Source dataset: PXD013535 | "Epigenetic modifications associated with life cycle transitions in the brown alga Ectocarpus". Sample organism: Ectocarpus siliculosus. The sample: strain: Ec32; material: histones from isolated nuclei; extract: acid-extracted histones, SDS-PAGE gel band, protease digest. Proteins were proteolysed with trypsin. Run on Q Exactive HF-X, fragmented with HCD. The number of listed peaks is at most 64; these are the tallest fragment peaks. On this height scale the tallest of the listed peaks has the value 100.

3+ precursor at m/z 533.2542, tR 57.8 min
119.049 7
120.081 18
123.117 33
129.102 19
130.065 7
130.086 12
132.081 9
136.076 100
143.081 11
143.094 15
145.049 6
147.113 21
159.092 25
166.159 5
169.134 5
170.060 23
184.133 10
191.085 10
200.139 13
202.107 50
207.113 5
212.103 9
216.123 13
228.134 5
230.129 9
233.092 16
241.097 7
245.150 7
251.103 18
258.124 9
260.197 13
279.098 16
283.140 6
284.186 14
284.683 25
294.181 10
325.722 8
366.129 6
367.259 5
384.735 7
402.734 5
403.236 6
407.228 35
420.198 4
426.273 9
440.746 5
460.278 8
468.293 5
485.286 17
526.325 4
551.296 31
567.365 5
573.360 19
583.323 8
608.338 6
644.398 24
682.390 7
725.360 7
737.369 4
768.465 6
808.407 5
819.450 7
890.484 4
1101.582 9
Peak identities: 147.113 y1; 294.181 y2; 583.323 y5; 682.390 y6; 819.450 y7; 890.484 y8; 1101.582 y10; 551.296 y10++; 279.098 b2; 366.129 b3; 129.102 y1-H2O; 130.086 y1-NH3; 251.103 a2; 283.140 internal PNA; 420.198 internal PNAH; 120.081 F immonium; 136.076 Y immonium
Peptide: YDSMPNAHVAFAFK [0.99]
Formula: C74H104N18O20S
Monoisotopic mass: 1596.7395 Da
Precursor error: +0.8 ppm
Intensity explained: 35%
Cleavages seen: 9 of 13
Order not fixed by the main ion series: Y1-D2, P5-N6, A10-A12